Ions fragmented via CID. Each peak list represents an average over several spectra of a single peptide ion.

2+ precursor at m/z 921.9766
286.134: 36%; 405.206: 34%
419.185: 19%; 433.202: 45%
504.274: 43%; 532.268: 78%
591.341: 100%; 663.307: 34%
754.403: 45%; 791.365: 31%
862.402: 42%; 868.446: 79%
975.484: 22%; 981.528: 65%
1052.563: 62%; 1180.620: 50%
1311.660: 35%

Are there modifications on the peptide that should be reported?
No, none.

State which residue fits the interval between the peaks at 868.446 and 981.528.
The match is leucine or isoleucine (L/I): gap 113.082, residue mass 113.084.

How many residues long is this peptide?
16 residues long.

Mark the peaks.
591.34 y5; 754.40 y6; 868.45 y7; 981.53 y8; 1052.56 y9; 1180.62 y10; 1311.66 y11; 286.13 b3; 433.20 b4; 532.27 b5; 663.31 b6; 791.37 b7; 862.40 b8; 975.48 b9; 405.21 a4; 504.27 a5

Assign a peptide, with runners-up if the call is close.
GLDFVMQAINYPAYLK (secure, 99%)

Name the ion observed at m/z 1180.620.
m/z 1180.620 is identified as y10, representing the last 10 residues (QAINYPAYLK), charge 1+.

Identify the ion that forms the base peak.
The ion y5 gives the peak at m/z 591.341; it corresponds to the last 5 residues (PAYLK), charge 1+.